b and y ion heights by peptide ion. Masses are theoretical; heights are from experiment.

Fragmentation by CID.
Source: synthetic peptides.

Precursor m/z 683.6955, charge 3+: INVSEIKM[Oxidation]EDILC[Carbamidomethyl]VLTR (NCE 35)
195.129 1 y3^2
228.134 5 b2
276.167 12 y2
324.679 4 y5^2
327.203 5 b3
381.221 16 y6^2
389.251 12 y3
414.235 6 b4
437.763 1 y7^2
466.250 3 b8^2
488.319 15 y4
495.276 5 y8^2
530.771 3 b9^2
543.277 6 b5
559.797 4 y9^2
588.284 15 b10^2
633.315 9 y10^2
644.826 28 b11^2
648.350 44 y5
656.361 37 b6
697.363 6 y11^2
701.368 12 b12^2
753.905 8 y12^2
761.434 24 y6
781.384 100 b13^2
784.456 2 b7
818.426 8 y13^2
830.918 15 b14^2
861.942 37 y14^2
874.518 5 y7
887.460 21 b15^2
911.476 33 y15^2
931.492 2 b8
937.984 8 b16^2
968.498 31 y16^2
989.545 3 y8
1060.534 1 b9
1118.587 3 y9
1175.561 4 b10
1265.623 1 y10
1288.645 4 b11
1401.729 2 b12
1561.760 1 b13

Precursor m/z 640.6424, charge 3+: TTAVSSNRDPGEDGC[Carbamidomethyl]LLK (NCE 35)
203.103 5 b2
260.197 1 y2
267.159 1 y4^2
274.140 5 b3
353.184 1 y6^2
373.208 9 b4
373.281 9 y3
409.212 1 b8^2
417.705 1 y7^2
446.216 1 y8^2
460.240 3 b5
466.725 7 b9^2
494.742 16 y9^2
515.252 3 b10^2
533.312 1 y4
543.762 1 b11^2
547.272 1 b6
552.255 3 y10^2
590.333 5 y5
608.284 7 b12^2
630.306 3 y11^2
687.328 9 y12^2
705.360 7 y6
730.844 26 y13^2
774.323 100 b15^2
774.360 100 y14^2
817.416 1 b8
823.894 47 y15^2
887.407 8 b17^2
891.424 2 y8
909.936 3 y17^2
932.443 8 b9
988.477 9 y9
1086.517 1 b11
1103.504 1 y10
1259.605 1 y11

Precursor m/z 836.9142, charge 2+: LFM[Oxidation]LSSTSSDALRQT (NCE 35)
248.124 3 y2
261.160 2 b2
404.225 57 y3
408.195 20 b3
439.222 1 y8^2
517.309 24 y4
521.279 11 b4
533.262 1 y10^2
588.346 24 y5
608.311 20 b5
633.320 3 y12^2
695.343 12 b6
703.373 23 y6
706.838 16 y13^2
713.356 15 b13^2
777.385 100 b14^2
780.372 8 y14^2
790.405 35 y7
796.391 24 b7
877.437 48 y8
883.423 6 b8
970.455 5 b9
978.485 32 y9
1065.517 50 y10
1085.482 14 b10
1152.549 44 y11
1156.519 13 b11
1265.633 19 y12
1269.603 33 b12
1412.669 4 y13
1425.704 38 b13
1553.763 1 b14